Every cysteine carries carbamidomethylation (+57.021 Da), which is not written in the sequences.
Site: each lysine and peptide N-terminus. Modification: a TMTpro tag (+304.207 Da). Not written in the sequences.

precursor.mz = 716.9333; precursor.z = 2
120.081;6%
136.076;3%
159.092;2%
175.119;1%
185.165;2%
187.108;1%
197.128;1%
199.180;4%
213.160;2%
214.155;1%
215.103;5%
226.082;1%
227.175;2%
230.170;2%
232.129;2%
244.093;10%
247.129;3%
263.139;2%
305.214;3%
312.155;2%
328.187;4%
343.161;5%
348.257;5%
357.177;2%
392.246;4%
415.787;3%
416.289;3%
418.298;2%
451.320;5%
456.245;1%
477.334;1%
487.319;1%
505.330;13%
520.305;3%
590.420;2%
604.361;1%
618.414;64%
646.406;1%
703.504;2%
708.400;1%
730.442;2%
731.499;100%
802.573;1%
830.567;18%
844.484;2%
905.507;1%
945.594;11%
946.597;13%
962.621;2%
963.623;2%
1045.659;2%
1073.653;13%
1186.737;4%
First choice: SLLLVDQLID (confidence 99%)
Formula: C59[13C]7H114N12[15N]2O20
Cleavages seen: 8 of 9
From protein: AP2-associated protein kinase 1 (Aak1, P0C1X8)
Protein positions: 952-961
Protein's organism: Rattus norvegicus
Measured neutral mass: 1431.852 Da
Residues whose order the peaks leave open: I9-D10
Labelled peaks: b4 = 731.499; b3 = 618.414; b5 = 830.567; b7 = 1073.653; b2 = 505.330; b6 M+1 = 946.597; b6 = 945.594; int. DQ = 244.093; int. VD = 215.103; int. VDQ = 343.161; b8 = 1186.737; b1 = 392.246; int. LVD = 328.187; int. LL-CO = 199.180; y2 = 247.129; cleaved tag = 305.214; int. DQL = 357.177; a4 = 703.504; int. LL = 227.175; a3 = 590.420; int. LV = 213.160; a7 = 1045.659; int. LV-CO = 185.165; a5 = 802.573; int. LVDQ = 456.245; int. VD-CO = 187.108; b2-H2O = 487.319; a2 = 477.334

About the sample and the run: Organism: Rattus norvegicus. Conditions of this sample: material: hippocampus; time: aged (70 weeks old at start); tmt mix: ethanol gavage and water gavage rats; fraction: 17. Protease for the digest: trypsin. MS/MS acquired on Q Exactive HF.